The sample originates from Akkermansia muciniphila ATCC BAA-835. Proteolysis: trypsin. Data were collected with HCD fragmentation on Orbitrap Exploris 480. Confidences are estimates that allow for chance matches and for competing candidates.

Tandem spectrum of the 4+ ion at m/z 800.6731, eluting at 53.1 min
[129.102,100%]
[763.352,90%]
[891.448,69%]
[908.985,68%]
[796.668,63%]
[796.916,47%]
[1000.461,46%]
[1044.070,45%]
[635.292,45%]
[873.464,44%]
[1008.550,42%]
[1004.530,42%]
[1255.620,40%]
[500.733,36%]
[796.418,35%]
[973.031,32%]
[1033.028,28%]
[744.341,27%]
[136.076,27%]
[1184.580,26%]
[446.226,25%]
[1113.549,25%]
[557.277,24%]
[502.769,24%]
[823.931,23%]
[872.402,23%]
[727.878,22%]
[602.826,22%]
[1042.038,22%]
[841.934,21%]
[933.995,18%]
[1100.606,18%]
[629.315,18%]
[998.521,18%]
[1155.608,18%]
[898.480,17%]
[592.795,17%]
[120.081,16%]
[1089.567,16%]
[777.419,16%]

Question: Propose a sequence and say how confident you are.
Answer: RGQWTDQQLAAKAVELAESILKQSNAGMR
Confidence: 99%
Runners-up: none close

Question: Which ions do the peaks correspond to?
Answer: 446.23 [y8(2+)], 500.73 [b8(2+)], 502.77 [y9(2+)], 557.28 [b9(2+)], 592.80 [b10(2+)], 602.83 [y11(2+)], 629.32 [b5], 635.29 [y6], 727.88 [b13(2+)], 744.34 [b6], 763.35 [y7], 777.42 [b14(2+)], 796.42 [precursor-NH3(4+)], 796.67 [precursor-NH3(4+)+i], 796.92 [precursor-NH3(4+)+2i], 823.93 [y15(2+)], 841.93 [b15(2+)], 872.40 [b7], 873.46 [y16(2+)], 891.45 [y8], 898.48 [b16(2+)], 908.99 [y17(2+)], 934.00 [b17(2+)], 973.03 [y18(2+)], 998.52 [b18(2+)], 1000.46 [b8], 1004.53 [y9], 1008.55 [y19(2+)], 1033.03 [b19-H2O(2+)], 1042.04 [b19(2+)], 1044.07 [y20(2+)], 1089.57 [b20-H2O(2+)], 1100.61 [y21(2+)], 1113.55 [b9], 1184.58 [b10], 1255.62 [b11]

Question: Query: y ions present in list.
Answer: y6, y7, y8, y9, y11, y15, y16, y17, y18, y19, y20 and y21.

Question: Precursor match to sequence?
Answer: The m/z should be 800.6715 in theory, so the error is +2.0 ppm.

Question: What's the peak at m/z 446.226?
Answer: m/z 446.226: y8(2+), the last 8 residues (KQSNAGMR), charge 2+.

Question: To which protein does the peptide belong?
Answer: L-glutamate gamma-semialdehyde dehydrogenase (Amuc_2066, B2UPA5), residues 15 to 43.